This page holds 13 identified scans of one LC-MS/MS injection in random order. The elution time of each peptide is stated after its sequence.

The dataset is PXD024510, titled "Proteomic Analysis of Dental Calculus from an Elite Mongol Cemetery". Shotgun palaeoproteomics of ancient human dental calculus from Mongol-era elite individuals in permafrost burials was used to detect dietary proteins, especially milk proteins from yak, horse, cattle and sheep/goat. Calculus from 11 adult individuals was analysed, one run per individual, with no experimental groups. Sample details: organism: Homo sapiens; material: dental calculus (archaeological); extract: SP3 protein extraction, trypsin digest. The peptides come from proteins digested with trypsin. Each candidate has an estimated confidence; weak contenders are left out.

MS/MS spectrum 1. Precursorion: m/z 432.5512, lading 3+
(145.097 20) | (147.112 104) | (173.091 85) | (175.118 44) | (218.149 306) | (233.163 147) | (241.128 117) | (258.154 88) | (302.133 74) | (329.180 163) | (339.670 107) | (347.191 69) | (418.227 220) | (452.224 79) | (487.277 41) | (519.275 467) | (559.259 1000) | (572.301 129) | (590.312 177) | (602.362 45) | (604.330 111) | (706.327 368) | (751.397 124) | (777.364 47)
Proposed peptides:
* TRWDFATAEAK (very high, 99%)
Peak assignments: 559.259 (b4), 519.275 (y5), 706.327 (b5), 218.149 (y2), 418.227 (y4), 590.312 (y6), 329.180 (y3-H2O), 572.301 (y6-H2O), 241.128 (b2-NH3), 147.112 (y1), 258.154 (b2), 173.091 (int AT), 302.133 (int TAE), 347.191 (y3), 777.364 (b6), 145.097 (int AT-CO)
tR = 31.9 min

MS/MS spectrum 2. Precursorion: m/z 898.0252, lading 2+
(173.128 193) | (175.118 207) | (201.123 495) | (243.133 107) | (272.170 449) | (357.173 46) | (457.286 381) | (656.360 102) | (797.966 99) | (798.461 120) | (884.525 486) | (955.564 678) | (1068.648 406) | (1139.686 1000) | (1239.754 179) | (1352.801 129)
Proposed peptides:
* TVLENVALASQVIGKPR (very high, 99%)
Peak assignments: 1139.686 (y11), 955.564 (y9), 201.123 (b2), 884.525 (y8), 272.170 (y2), 1068.648 (y10), 457.286 (y4), 175.118 (y1), 173.128 (a2), 1352.801 (y13), 798.461 (y15 2+ 13C), 243.133 (int LE), 656.360 (b6), 797.966 (y15 2+), 357.173 (int LEN)
tR = 57.0 min

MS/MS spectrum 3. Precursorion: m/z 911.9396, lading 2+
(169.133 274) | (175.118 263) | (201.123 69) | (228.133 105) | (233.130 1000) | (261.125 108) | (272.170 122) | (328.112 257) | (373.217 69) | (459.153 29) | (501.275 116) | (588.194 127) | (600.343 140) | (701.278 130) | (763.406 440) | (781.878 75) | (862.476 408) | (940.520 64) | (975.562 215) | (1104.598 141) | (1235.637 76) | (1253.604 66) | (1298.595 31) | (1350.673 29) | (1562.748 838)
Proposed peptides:
* M[Oxidation]IPDDMEIVYVQTPR (very high, 99%)
Peak assignments: 233.130 (a2), 1562.748 (y13), 763.406 (y6), 862.476 (y7), 175.118 (y1), 328.112 (int PDD), 975.562 (y8), 1104.598 (y9), 600.343 (y5), 701.278 (int PDDMEI), 588.194 (int PDDME), 272.170 (y2), 501.275 (y4), 261.125 (b2), 228.133 (int VQ), 1235.637 (y10), 781.878 (y13 2+), 373.217 (y3), 1350.673 (y11), 459.153 (int PDDM)
tR = 57.5 min

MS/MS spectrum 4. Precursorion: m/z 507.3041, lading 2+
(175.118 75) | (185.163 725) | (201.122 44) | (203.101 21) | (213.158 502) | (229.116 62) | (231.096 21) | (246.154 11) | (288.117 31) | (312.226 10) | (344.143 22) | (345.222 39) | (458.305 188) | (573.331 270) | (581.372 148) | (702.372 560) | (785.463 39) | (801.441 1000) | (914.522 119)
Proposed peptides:
* VLVEDLVAR (very high, 99%)
Peak assignments: 801.441 (y7), 185.163 (a2), 702.372 (y6), 213.158 (b2), 573.331 (y5), 458.305 (y4), 914.522 (y8), 175.118 (y1), 229.116 (int VE), 201.122 (int VE-CO), 345.222 (y3), 344.143 (int VED), 246.154 (y2), 312.226 (b3)
tR = 46.3 min

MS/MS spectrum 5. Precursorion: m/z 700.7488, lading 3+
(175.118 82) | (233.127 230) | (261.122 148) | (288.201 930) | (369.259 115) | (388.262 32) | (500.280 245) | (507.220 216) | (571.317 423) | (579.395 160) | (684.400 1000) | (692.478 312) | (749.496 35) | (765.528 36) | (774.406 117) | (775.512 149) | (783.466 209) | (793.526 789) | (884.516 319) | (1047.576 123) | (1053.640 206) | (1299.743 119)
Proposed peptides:
* RVIPLLTPYYTVIAPDLR (very high, 99%)
Peak assignments: 684.400 (y6), 288.201 (y2), 793.526 (b7), 571.317 (y5), 884.516 (y8), 692.478 (b6), 500.280 (y4), 233.127 (int PY-CO), 783.466 (y7), 1053.640 (b9), 579.395 (b5), 775.512 (b7-H2O), 261.122 (int PY), 1047.576 (y9), 1299.743 (b11-H2O), 369.259 (b3), 175.118 (y1), 765.528 (a7), 388.262 (b7-H2O 2+)
tR = 68.0 min

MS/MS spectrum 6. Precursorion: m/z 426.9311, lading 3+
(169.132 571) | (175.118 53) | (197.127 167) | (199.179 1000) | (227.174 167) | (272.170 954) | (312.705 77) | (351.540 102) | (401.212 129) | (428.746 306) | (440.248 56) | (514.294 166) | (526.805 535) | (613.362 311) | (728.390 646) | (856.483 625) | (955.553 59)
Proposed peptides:
* IIPVKDVIEPR (very high, 99%)
Peak assignments: 199.179 (a2), 272.170 (y2), 728.390 (y6), 856.483 (y7), 169.132 (int PV-CO), 526.805 (y9 2+), 613.362 (y5), 428.746 (y7 2+), 227.174 (b2), 197.127 (int PV), 514.294 (y4), 401.212 (y3), 351.540 (y9 3+), 955.553 (y8), 440.248 (int PVKD), 175.118 (y1)
tR = 42.0 min

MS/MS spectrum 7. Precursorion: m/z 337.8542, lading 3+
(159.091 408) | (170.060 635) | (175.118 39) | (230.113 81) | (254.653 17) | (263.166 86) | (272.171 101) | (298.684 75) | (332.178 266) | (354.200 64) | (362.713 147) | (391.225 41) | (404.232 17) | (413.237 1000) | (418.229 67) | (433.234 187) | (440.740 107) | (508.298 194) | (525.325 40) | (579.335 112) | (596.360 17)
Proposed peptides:
* WTQAPRPR (very high, 99%)
Peak assignments: 413.237 (y7 2+), 159.091 (imm(W)), 332.178 (parent-NH3 3+), 508.298 (y4-NH3), 362.713 (y6 2+), 579.335 (y5-NH3), 272.171 (y2), 263.166 (y4 2+), 230.113 (int TQ), 298.684 (y5 2+), 354.200 (y6-NH3 2+), 525.325 (y4), 175.118 (y1), 254.653 (y4-NH3 2+), 596.360 (y5), 404.232 (y7-H2O 2+)
tR = 15.0 min

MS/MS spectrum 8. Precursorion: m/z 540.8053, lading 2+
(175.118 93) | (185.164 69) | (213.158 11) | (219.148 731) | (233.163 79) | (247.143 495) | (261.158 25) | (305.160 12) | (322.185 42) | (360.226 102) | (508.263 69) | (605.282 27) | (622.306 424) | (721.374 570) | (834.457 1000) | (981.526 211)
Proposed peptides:
* VFLVNWFR (very high, 99%)
Peak assignments: 834.457 (y6), 219.148 (a2), 721.374 (y5), 247.143 (b2), 622.306 (y4), 981.526 (y7), 360.226 (b3), 175.118 (y1), 233.163 (int FL-CO), 508.263 (y3), 185.164 (int LV-CO), 322.185 (y2), 605.282 (y4-NH3), 261.158 (int FL), 305.160 (y2-NH3), 213.158 (int LV)
tR = 68.0 min

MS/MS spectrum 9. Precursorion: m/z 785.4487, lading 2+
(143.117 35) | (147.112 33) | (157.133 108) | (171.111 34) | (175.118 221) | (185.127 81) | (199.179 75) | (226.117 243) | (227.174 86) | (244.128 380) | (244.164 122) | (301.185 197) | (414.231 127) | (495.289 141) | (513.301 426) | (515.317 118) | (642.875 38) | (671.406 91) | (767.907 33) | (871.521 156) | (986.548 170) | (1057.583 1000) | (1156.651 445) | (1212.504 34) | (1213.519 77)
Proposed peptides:
* GIDKVADTVGVTLGPK (very high, 99%)
Peak assignments: 1057.583 (y11), 1156.651 (y12), 513.301 (b5), 244.128 (int DK), 301.185 (y3), 986.548 (y10), 871.521 (y9), 495.289 (b5-H2O), 414.231 (b4), 244.164 (y2), 515.317 (y5), 671.406 (y7), 642.875 (y13 2+), 143.117 (a2), 171.111 (b2), 147.112 (y1)
tR = 44.4 min

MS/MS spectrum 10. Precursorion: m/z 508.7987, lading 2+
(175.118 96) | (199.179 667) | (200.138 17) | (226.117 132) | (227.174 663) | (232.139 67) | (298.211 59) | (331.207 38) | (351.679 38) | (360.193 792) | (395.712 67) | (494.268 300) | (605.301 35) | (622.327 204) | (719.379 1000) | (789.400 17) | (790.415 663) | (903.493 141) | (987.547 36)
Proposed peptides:
* LLAPQYVGR (very high, 99%)
Peak assignments: 719.379 (y6), 360.193 (y6 2+), 199.179 (a2), 790.415 (y7), 227.174 (b2), 494.268 (y4), 622.327 (y5), 903.493 (y8), 226.117 (int PQ), 175.118 (y1), 395.712 (y7 2+), 232.139 (y2), 298.211 (b3), 351.679 (y6-NH3 2+), 331.207 (y3), 605.301 (y5-NH3)
tR = 32.9 min

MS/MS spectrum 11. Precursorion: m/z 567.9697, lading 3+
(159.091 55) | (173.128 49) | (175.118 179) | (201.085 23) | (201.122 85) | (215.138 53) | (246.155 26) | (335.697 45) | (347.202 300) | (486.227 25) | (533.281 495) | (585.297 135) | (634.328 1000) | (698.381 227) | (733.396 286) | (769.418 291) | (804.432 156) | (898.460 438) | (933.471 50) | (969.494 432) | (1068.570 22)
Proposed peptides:
* VDRDVLAEAVTWTAR (very high, 99%)
Peak assignments: 634.328 (y5), 533.281 (y4), 898.460 (b8), 969.494 (b9), 347.202 (y3), 769.418 (b7), 733.396 (y6), 698.381 (b6), 175.118 (y1), 804.432 (y7), 585.297 (b5), 201.122 (int VT), 159.091 (imm(W)), 933.471 (y8), 173.128 (int VT-CO), 246.155 (y2), 486.227 (b4), 201.085 (int AE), 1068.570 (b10)
tR = 56.5 min

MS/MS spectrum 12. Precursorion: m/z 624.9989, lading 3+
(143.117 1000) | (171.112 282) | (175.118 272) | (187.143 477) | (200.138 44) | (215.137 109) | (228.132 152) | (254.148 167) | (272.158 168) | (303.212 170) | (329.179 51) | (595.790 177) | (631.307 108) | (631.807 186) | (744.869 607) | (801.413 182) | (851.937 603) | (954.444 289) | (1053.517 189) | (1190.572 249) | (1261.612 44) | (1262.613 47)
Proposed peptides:
* GITINIAHVEYETEKR (very high, 99%)
Peak assignments: 143.117 (a2), 744.869 (y12 2+), 851.937 (y14 2+), 187.143 (int IT-CO), 954.444 (y7), 171.112 (b2), 175.118 (y1), 1190.572 (y9), 1053.517 (y8), 801.413 (y13 2+), 595.790 (y9 2+), 303.212 (y2), 272.158 (b3), 254.148 (b3-H2O), 228.132 (int IN), 215.137 (int IT), 631.307 (y10 2+), 329.179 (int TIN), 1262.613 (y10 13C), 200.138 (int IN-CO), 1261.612 (y10)
tR = 41.7 min

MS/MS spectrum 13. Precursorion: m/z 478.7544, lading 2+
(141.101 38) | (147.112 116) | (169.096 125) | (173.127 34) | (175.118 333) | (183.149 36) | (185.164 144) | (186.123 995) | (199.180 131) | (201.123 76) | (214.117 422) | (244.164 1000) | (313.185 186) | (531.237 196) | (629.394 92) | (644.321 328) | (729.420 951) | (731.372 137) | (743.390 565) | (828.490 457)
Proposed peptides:
* NVVIGDDPK (very high, 99%)
Peak assignments: 244.164 (y2), 186.123 (a2), 743.390 (y7), 214.117 (b2), 644.321 (y6), 531.237 (y5), 313.185 (b3), 147.112 (y1)
tR = 20.3 min